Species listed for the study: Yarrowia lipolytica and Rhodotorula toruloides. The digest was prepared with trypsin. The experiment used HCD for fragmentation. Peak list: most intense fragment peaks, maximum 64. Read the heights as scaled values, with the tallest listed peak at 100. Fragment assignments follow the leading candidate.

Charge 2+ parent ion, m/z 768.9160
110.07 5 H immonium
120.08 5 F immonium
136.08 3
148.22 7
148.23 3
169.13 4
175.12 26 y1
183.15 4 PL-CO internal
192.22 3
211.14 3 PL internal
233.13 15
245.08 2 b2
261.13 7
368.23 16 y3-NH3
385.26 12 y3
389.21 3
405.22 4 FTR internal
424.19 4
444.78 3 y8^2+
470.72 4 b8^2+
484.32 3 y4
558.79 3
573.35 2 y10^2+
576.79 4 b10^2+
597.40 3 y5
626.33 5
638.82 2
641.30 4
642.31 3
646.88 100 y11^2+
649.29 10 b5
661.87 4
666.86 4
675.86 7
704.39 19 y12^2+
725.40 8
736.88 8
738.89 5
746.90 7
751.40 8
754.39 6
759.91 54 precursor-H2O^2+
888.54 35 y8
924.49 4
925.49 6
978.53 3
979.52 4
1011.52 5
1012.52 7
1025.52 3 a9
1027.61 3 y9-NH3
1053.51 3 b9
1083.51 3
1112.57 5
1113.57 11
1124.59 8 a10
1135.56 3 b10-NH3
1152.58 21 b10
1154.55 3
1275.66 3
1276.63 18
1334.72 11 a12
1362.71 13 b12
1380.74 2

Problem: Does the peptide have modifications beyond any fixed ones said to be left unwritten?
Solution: No modification to report.

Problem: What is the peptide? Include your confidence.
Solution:
1) EDFTRPGHLVPLR | very strong

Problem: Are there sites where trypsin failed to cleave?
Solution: None were missed.

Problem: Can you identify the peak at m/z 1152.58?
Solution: m/z 1152.58 represents b10, namely the first 10 residues (EDFTRPGHLV), charge 1+.

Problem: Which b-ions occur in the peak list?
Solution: b2, b5, b8, b9, b10 and b12.